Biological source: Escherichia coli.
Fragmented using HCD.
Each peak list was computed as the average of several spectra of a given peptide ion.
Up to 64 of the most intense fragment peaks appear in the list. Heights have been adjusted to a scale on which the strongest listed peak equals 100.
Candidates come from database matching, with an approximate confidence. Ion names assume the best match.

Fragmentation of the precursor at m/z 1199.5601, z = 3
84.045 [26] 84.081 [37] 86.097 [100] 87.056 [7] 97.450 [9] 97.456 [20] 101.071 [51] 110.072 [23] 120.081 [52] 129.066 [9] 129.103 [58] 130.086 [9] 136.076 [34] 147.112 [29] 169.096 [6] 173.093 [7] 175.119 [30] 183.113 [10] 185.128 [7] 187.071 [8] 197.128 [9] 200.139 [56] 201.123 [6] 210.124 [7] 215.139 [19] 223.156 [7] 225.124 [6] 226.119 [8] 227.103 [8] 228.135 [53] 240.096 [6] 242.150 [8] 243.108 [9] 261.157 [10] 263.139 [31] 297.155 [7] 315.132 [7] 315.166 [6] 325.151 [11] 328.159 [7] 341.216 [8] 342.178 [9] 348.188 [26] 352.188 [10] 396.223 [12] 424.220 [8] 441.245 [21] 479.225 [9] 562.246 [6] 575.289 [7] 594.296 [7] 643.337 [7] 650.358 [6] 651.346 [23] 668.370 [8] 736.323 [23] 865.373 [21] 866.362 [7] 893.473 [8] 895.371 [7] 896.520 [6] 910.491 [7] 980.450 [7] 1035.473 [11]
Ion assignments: 84.045 = immonium E-18 | 84.081 = immonium K-17 | 86.097 = immonium L/I | 87.056 = immonium N | 101.071 = a1 | 120.081 = immonium F | 129.066 = internal GA | 129.103 = y1-18 | 130.086 = y1-17 | 147.112 = y1 | 183.113 = internal SI-18 | 187.071 = internal EG | 200.139 = a2 | 201.123 = internal SI | 210.124 = b2-18 | 228.135 = b2 | 242.150 = internal LQ | 261.157 = y2 | 325.151 = b3-17 | 328.159 = internal NVN | 342.178 = b3 | 348.188 = y3 | 424.220 = b4-17 | 441.245 = b4 | 479.225 = y4 | 650.358 = b6-18 | 651.346 = b6-17 | 668.370 = b6 | 736.323 = y7 | 865.373 = y8 | 866.362 = y8 M+1 | 893.473 = b8-17 | 910.491 = b8 | 1035.473 = y10
Peptide: QVNVNLELQQSSQN(deam)QVDSSSIFN(deam)GIEGAEMSNK
How sure: 90%
Alternative assignments: n/a
Modified residues: deamidation on N14 and deamidation on N23 | Monoisotopic mass: 3595.6584 Da | Explained intensity: 69% | Source protein: Periplasmic serine endoprotease DegP (degP, P0C0V0) | Residues the ladder does not order: Q1-V2, N5-L6, E7-L8, Q9-N23, G24-I25, G27-E29